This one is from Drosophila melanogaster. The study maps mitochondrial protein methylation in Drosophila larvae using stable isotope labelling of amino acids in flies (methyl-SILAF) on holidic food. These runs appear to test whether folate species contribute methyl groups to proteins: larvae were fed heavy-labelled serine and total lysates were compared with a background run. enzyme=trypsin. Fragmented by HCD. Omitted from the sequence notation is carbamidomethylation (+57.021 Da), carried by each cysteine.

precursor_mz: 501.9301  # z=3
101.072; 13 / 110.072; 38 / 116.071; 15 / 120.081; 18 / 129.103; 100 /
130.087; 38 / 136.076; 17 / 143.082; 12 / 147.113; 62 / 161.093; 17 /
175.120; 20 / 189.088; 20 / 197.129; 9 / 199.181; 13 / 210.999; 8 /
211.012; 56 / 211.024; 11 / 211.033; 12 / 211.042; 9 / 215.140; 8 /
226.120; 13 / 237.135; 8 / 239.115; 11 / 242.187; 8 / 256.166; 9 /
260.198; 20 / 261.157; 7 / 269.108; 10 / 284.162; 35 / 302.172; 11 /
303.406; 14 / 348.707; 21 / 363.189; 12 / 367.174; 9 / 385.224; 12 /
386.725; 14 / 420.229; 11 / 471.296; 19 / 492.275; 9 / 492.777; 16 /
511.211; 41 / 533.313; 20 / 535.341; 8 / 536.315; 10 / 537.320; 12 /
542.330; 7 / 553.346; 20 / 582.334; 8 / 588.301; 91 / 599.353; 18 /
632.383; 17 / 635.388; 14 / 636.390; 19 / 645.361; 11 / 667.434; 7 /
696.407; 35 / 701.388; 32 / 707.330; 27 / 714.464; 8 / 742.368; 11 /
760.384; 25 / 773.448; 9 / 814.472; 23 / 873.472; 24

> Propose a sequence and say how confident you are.
MHGGGAPVTPGAPLNK
Confidence: almost certain, 99%

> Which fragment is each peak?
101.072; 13 unknown / 110.072; 38 Imm-H / 116.071; 15 unknown / 120.081; 18 unknown / 129.103; 100 y(1)-H2O /
130.087; 38 y(1)-NH3 / 136.076; 17 unknown / 143.082; 12 unknown / 147.113; 62 y(1) / 161.093; 17 unknown /
175.120; 20 unknown / 189.088; 20 unknown / 197.129; 9 unknown / 199.181; 13 unknown / 210.999; 8 unknown /
211.012; 56 unknown / 211.024; 11 unknown / 211.033; 12 unknown / 211.042; 9 unknown / 215.140; 8 unknown /
226.120; 13 internal-GAP / 237.135; 8 unknown / 239.115; 11 unknown / 242.187; 8 unknown / 256.166; 9 unknown /
260.198; 20 unknown / 261.157; 7 y(2) / 269.108; 10 b(2) / 284.162; 35 unknown / 302.172; 11 unknown /
303.406; 14 unknown / 348.707; 21 y(7)^2 / 363.189; 12 unknown / 367.174; 9 unknown / 385.224; 12 unknown /
386.725; 14 unknown / 420.229; 11 unknown / 471.296; 19 y(4) / 492.275; 9 unknown / 492.777; 16 unknown /
511.211; 41 b(6) / 533.313; 20 unknown / 535.341; 8 unknown / 536.315; 10 unknown / 537.320; 12 unknown /
542.330; 7 y(5) / 553.346; 20 unknown / 582.334; 8 unknown / 588.301; 91 unknown / 599.353; 18 y(6) /
632.383; 17 unknown / 635.388; 14 unknown / 636.390; 19 unknown / 645.361; 11 unknown / 667.434; 7 unknown /
696.407; 35 y(7) / 701.388; 32 unknown / 707.330; 27 b(8) / 714.464; 8 unknown / 742.368; 11 unknown /
760.384; 25 unknown / 773.448; 9 unknown / 814.472; 23 unknown / 873.472; 24 unknown
Likely interfering peptide: STILPQTDK (2+), giving b(2) 189.088, b(3) 302.172, y(3) 363.189, y(5) 588.301, y(6) 701.388, y(7) 814.472